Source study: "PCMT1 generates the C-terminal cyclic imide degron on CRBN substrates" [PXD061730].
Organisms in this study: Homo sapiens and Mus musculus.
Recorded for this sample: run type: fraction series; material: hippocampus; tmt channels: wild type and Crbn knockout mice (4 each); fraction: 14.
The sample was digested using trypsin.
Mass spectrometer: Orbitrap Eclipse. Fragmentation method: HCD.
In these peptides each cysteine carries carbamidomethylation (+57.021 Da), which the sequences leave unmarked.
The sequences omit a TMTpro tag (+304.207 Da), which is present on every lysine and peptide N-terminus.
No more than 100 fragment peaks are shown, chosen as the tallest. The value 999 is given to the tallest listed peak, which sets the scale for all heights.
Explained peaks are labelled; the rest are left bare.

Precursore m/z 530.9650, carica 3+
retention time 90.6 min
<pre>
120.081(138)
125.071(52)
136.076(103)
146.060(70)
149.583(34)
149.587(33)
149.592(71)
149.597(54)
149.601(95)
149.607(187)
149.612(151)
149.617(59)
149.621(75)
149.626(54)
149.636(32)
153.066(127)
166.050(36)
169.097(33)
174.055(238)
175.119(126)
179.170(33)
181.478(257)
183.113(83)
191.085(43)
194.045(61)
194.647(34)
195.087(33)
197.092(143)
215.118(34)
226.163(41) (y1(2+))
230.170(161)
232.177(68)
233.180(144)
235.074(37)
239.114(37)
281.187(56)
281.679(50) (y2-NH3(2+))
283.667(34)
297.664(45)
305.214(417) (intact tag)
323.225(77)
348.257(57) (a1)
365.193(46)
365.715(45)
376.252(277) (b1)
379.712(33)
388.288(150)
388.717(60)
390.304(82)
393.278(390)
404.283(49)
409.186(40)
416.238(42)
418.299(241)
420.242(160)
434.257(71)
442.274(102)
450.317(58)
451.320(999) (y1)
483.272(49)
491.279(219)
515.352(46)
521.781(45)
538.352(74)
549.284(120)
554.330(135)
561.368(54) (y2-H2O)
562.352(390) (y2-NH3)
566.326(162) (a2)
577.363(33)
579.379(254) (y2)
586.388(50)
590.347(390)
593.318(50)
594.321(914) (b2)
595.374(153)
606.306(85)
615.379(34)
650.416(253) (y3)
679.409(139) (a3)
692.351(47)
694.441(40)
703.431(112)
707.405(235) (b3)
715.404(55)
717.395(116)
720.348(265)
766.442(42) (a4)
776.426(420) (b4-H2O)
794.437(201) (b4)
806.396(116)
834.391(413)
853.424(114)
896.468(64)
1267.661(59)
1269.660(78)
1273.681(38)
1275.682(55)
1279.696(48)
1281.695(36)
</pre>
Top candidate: AW(diox)LSM(ox)AQK - 90%
Matched intensity: 38%
Backbone bonds with an ion: 7 of 7
From protein: Spectrin beta chain, erythrocytic (Sptb, P15508)
Location: 1067-1074
Taxon: Mus musculus
Neutral mass: 1589.873 Da
Order not fixed by the main ion series: none